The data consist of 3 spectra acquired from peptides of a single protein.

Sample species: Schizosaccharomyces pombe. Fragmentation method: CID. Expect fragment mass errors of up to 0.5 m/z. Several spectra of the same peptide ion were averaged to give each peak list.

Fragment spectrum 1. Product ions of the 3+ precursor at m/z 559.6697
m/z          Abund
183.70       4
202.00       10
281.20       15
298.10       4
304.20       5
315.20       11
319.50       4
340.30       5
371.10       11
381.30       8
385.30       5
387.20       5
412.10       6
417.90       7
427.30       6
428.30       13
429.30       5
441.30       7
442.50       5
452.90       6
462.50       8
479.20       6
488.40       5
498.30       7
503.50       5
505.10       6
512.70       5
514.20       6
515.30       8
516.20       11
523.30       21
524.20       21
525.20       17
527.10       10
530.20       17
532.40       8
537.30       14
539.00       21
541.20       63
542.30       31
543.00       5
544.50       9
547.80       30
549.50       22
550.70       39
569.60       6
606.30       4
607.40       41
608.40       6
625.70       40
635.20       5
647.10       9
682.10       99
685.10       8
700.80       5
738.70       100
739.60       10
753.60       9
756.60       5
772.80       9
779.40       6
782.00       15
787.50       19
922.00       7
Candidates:
1. NSLLIIESSLPHILK (almost certain, 99%)
What each peak is:
738.70,y13^2
682.10,y12^2
541.20,b5
607.40,y5
625.70,y11^2
523.30,b5-H2O
782.00,y14^2
428.30,b4
315.20,b3
202.00,b2
527.10,b10-H2O^2
608.40,y5 13C
304.20,y5^2
298.10,b3-NH3

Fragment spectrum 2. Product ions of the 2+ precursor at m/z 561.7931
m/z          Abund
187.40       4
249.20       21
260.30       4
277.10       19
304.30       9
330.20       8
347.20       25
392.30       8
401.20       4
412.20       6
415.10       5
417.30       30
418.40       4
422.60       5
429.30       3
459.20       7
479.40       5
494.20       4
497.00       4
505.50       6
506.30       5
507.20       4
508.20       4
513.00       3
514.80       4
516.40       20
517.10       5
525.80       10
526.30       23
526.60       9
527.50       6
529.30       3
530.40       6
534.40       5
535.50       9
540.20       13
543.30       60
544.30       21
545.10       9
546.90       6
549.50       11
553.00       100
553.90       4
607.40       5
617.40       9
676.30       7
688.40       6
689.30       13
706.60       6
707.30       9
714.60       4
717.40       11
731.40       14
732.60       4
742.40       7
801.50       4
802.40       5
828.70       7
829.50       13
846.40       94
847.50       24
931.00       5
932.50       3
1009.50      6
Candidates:
1. LYDNTVIER (almost certain, 99%)
What each peak is:
553.00,precursor-H2O^2
846.40,y7
417.30,y3
847.50,y7 13C
249.20,a2
516.40,y4
277.10,b2
731.40,y6
829.50,y7-NH3
689.30,b6-NH3
617.40,y5
304.30,y2
392.30,b3
688.40,b6-H2O
1009.50,y8
607.40,b5
802.40,b7-NH3
732.60,y6 13C
801.50,b7-H2O
418.40,y3 13C

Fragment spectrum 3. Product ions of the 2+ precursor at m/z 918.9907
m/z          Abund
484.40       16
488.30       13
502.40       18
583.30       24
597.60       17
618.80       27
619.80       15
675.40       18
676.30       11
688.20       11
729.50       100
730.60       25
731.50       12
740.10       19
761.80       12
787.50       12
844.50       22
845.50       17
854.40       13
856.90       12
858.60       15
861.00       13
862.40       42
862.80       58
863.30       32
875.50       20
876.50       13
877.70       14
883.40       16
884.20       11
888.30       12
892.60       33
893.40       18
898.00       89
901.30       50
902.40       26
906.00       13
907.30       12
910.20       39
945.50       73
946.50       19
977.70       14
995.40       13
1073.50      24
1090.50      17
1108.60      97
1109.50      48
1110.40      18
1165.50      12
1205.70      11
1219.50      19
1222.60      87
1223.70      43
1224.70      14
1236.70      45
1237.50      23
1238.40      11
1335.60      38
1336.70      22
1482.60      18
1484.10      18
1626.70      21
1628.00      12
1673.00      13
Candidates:
1. LPGSFLNYTDGALELVK (almost certain, 99%)
What each peak is:
729.50,y7 or b7
1108.60,y10
1222.60,y11
945.50,y9
862.80,y16^2
1109.50,y10 13C
1236.70,b12
1223.70,y11 13C
910.20,precursor-H2O^2
1335.60,y12
892.60,b8
1237.50,b12 13C
844.50,y8
1336.70,y12 13C
1626.70,y15
875.50,b8-NH3
946.50,y9 13C
1219.50,b12-NH3
893.40,b8 13C
1482.60,y13
502.40,b5
1090.50,b10-H2O or y10-H2O
484.40,b5-H2O
876.50,b8-NH3 13C
1673.00,b16-H2O
488.30,y4
1165.50,b11
1205.70,y11-NH3

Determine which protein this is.
DNA polymerase epsilon catalytic subunit A (pol2, P87154).